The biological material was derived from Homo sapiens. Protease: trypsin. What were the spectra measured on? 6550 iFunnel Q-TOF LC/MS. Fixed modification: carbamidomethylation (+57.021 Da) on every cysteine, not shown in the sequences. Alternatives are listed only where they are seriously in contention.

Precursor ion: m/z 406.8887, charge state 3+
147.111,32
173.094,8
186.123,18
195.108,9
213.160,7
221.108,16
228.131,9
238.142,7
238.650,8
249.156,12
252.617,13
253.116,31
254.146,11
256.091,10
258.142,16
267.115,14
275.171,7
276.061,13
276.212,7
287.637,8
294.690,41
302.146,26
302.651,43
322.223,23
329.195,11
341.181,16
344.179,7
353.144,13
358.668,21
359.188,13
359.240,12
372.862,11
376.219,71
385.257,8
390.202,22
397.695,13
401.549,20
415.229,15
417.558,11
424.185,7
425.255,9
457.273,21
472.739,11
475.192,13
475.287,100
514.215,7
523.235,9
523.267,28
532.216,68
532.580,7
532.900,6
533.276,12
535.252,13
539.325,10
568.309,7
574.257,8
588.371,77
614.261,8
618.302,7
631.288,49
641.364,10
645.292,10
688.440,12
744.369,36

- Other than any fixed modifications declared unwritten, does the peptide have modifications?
  No, nothing to report.

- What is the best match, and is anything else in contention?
  GKDCAVIVTQK
Probability: 0.99
Alternatives: -

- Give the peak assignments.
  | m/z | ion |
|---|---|
| 475.287 | y4 |
| 588.371 | y5 |
| 376.219 | y3 |
| 532.216 | b5 |
| 631.288 | b6 |
| 294.690 | y5²⁺ |
| 744.369 | b7 |
| 147.111 | y1 |
| 457.273 | y4-H2O |
| 186.123 | b2 |
| 258.142 | y2-NH3 |
| 359.188 | y3-NH3 |
| 475.192 | internal-KDCA |
| 472.739 | b9²⁺ |
| 614.261 | b6-NH3 |
| 213.160 | internal-VI |
| 275.171 | y2 |

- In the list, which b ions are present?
  b2, b5, b6, b7 and b9.

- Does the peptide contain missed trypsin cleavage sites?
  1 altogether: after K2.

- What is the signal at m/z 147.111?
  Peak at m/z 147.111, assigned y1: the last residue (K), charge 1+.